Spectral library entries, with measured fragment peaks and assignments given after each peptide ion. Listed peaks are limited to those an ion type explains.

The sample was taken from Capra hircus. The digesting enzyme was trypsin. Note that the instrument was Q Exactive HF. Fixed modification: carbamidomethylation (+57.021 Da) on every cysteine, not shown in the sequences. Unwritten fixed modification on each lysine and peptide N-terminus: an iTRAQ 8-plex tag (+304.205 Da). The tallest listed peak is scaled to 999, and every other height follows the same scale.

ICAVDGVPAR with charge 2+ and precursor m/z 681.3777
{112.087, 31} (immonium R-NH3)
{158.093, 39} (y1-NH3)
{169.097, 92} (int(PA))
{175.119, 316} (y1)
{229.129, 66} (y2-NH3)
{232.076, 39} (int(CA))
{272.125, 23} (int(VDG))
{305.210, 86} (cleaved tag)
{326.182, 412} (y3-NH3)
{331.145, 36} (int(CAV))
{343.161, 23} (int(AVDG))
{343.209, 229} (y3)
{390.299, 63} (a1)
{418.292, 236} (b1)
{446.173, 24} (int(CAVD))
{499.299, 999} (y5)
{578.323, 75} (b2)
{614.322, 142} (y6)
{621.371, 36} (a3)
{649.362, 77} (b3)
{713.394, 81} (y7)
{748.429, 45} (b4)
{784.434, 141} (y8)
{863.457, 82} (b5)
{920.480, 112} (b6)
{927.437, 31} (y9-NH3)
{944.462, 340} (y9)
Chance of being right: 0.99

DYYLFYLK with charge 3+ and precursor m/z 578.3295
{136.076, 999} (immonium Y)
{420.238, 433} (b1)
{451.314, 399} (y1)
{555.303, 152} (a2)
{564.400, 189} (y2)
{583.299, 430} (b2)
{718.368, 191} (a3)
{746.362, 486} (b3)
{859.452, 220} (b4)
{1006.521, 80} (b5)
Chance of being right: 0.99

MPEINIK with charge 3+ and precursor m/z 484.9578
{102.055, 17} (immonium E)
{104.053, 52} (immonium M)
{199.108, 137} (int(PE-CO))
{200.139, 106} (int(IN-CO))
{227.102, 217} (int(PE))
{228.134, 55} (int(IN))
{305.208, 206} (cleaved tag)
{340.187, 32} (int(PEI))
{408.253, 155} (a1)
{436.249, 999} (b1)
{451.314, 563} (y1)
{454.228, 41} (int(PEIN))
{564.398, 94} (y2)
{634.352, 86} (a3)
{662.342, 364} (b3)
{678.440, 64} (y3)
{747.437, 25} (a4)
{775.420, 44} (b4)
{889.470, 33} (b5)
Chance of being right: 0.99

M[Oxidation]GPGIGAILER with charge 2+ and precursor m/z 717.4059
{102.055, 73} (immonium E)
{112.087, 103} (immonium R-NH3)
{158.093, 149} (y1-NH3)
{175.119, 977} (y1)
{396.227, 67} (int(PGIGA))
{400.217, 117} (y3-NH3)
{417.247, 106} (y3)
{445.268, 115} (b2-CH4SO)
{452.245, 235} (b1)
{599.343, 128} (b4-CH4SO)
{601.366, 102} (y5)
{658.389, 477} (y6)
{685.408, 700} (precursor-CH4SO++)
{769.446, 119} (b6-CH4SO)
{828.497, 165} (y8)
{833.453, 77} (b6)
{904.482, 128} (b7)
{908.530, 77} (y9-NH3)
{925.547, 516} (y9)
{982.567, 999} (y10)
Chance of being right: 0.99

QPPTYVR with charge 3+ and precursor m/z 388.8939
{101.071, 565} (immonium Q)
{112.087, 119} (immonium R-NH3)
{136.076, 189} (immonium Y)
{158.093, 124} (y1-NH3)
{175.119, 950} (y1)
{257.160, 157} (y2-NH3)
{274.186, 94} (y2)
{318.179, 197} (y5++)
{366.706, 125} (y6++)
{405.272, 99} (a1)
{433.267, 544} (b1)
{437.251, 236} (y3)
{520.290, 114} (y4-H2O)
{538.298, 406} (y4)
{617.342, 215} (y5-H2O)
{618.319, 86} (y5-NH3)
{635.352, 999} (y5)
{732.409, 366} (y6)
Chance of being right: 0.99